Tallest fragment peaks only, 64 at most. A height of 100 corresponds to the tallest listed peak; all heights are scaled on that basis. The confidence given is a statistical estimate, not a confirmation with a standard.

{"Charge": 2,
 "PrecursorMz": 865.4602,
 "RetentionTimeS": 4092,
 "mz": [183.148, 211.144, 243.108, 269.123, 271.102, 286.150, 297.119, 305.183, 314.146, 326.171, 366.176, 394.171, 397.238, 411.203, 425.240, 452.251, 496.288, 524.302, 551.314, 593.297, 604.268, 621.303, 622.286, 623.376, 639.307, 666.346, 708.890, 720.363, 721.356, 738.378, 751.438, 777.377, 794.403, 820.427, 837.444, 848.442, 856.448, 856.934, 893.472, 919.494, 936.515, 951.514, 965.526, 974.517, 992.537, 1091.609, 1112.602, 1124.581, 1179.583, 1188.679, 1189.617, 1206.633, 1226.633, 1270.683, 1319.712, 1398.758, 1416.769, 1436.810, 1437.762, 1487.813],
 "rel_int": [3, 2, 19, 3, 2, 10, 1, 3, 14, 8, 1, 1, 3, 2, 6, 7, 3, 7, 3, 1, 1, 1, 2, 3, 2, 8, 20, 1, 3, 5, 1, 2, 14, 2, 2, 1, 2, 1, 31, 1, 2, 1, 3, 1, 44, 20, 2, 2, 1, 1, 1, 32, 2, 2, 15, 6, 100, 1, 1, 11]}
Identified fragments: 305.183 y3; 452.251 y4; 551.314 y5; 666.346 y6; 794.403 y7; 893.472 y8; 992.537 y9; 1091.609 y10; 1206.633 y11; 1319.712 y12; 1416.769 y13; 708.890 y13^2; 1487.813 y14; 243.108 b3; 314.146 b4; 411.203 b5; 639.307 b7; 738.378 b8; 837.444 b9; 936.515 b10; 1179.583 b12; 777.377 y7-NH3; 974.517 y9-H2O; 1189.617 y11-NH3; 1398.758 y13-H2O; 297.119 b4-NH3; 394.171 b5-NH3; 621.303 b7-H2O; 622.286 b7-NH3; 720.363 b8-H2O; 721.356 b8-NH3; 820.427 b9-NH3; 919.494 b10-NH3; 286.150 a4; 856.448 precursor-H2O^2; 856.934 precursor-NH3^2; 183.148 int(PL-CO); 211.144 int(PL); 326.171 int(PLD); 425.240 int(PLDV); 623.376 int(PLDVVV)
Assignment: AGNAPLDVVVQDVFGTK - high
Calculated monoisotopic mass: 1728.9046 Da
Matched intensity: 92%
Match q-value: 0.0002
Source protein: Filamin-A (cher, Q9VEN1)
Organism: Drosophila melanogaster
Measured neutral mass: 1728.906 Da
Order not fixed by the main ion series: A1-N3, G15-K17

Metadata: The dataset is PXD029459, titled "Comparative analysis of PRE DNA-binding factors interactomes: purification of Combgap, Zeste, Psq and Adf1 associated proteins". The sample is from Drosophila melanogaster. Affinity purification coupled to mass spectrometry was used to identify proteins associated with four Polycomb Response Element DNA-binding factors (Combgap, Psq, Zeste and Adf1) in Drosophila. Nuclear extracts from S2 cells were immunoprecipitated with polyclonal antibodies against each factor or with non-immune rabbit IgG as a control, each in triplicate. Sample conditions: strain: S2 cells; material: nuclear extract; extract: immunoprecipitation eluate. Proteins were proteolysed with trypsin. Instrument = Orbitrap Fusion Lumos.